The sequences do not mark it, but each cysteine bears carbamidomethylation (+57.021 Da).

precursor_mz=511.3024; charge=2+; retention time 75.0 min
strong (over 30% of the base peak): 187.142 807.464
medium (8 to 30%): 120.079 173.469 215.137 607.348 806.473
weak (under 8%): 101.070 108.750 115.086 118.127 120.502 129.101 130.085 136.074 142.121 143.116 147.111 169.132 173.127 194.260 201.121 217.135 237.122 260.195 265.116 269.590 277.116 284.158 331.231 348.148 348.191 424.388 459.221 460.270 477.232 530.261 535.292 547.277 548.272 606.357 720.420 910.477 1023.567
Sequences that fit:
1) TISIFEAIK - confident
Modified residues: none; Molecular formula: C48H80N10O14; Theoretical neutral mass: 1020.5855 Da; Cleavages seen: 7 of 8; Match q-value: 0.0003; Protein: Epiplakin-like protein (ROHU_003980, A0A498NQT4); Species: Labeo rohita; Observed mass: 1020.590 Da; Order taken from the database: T1-I2
Interpreted peaks:
120.079 Imm-F
129.101 y1-H2O
130.085 y1-NH3
147.111 y1
173.127 internal-IS-CO
187.142 a2
201.121 internal-IS
215.137 b2
260.195 y2
277.116 internal-FE
284.158 b3-H2O
331.231 y3
348.191 internal-SIF
460.270 y4
477.232 internal-SIFE
607.348 y5
720.420 y6
807.464 y7

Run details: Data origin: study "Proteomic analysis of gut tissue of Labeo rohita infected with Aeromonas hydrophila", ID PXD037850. This sample is of Labeo rohita origin. The peptides result from digestion with trypsin. The spectra come from Orbitrap Fusion, and fragmentation was by HCD.